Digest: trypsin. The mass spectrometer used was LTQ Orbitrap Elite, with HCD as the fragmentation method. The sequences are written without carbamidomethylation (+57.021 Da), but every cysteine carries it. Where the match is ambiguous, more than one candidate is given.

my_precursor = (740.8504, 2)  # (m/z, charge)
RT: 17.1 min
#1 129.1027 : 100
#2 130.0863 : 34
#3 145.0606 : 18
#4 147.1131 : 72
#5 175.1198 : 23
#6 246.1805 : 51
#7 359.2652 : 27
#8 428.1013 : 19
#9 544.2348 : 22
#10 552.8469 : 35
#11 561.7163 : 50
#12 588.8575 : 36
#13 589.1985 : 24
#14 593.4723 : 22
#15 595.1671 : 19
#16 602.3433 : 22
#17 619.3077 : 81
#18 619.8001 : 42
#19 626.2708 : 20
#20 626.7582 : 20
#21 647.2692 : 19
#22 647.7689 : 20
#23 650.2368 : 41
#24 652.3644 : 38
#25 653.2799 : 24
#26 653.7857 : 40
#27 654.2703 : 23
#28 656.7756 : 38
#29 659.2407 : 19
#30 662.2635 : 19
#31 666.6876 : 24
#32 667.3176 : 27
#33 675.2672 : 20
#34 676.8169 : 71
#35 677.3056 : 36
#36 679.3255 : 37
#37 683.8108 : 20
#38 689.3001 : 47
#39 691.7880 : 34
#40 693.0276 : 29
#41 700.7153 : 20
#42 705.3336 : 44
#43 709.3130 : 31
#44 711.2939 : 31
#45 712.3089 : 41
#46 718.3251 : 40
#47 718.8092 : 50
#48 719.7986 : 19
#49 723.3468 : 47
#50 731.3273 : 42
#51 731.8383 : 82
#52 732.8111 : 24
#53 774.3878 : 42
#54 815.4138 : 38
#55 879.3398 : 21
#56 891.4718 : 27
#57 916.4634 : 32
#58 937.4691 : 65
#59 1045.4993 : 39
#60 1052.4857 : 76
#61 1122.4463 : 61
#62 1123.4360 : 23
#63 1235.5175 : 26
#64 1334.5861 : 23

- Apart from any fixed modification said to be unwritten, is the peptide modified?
  Yes. Modification(s): deamidation on N3.

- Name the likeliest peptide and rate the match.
  AGN[Deamidated]GKDYGDQDLVK (confidence 98%)

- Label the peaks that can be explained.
  y1-H2O = 129.1027; precursor-H2O²⁺ = 731.8383; y11²⁺ = 619.3077; y9 = 1052.4857; y1 = 147.1131; y12²⁺ = 676.8169; y8 = 937.4691; b11 = 1122.4463; y2 = 246.1805; b11²⁺ = 561.7163; b7-H2O = 689.3001; y13²⁺ = 705.3336; y7 = 774.3878; y1-NH3 = 130.0863; y3 = 359.2652; b12 = 1235.5175; b13 = 1334.5861; b6 = 544.2348; y5 = 602.3433; b9 = 879.3398

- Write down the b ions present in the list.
  b6, b9, b11, b12 and b13.

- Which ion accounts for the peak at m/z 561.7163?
  m/z 561.7163 = b11²⁺; the first 11 residues (AGNGKDYGDQD), charge 2+.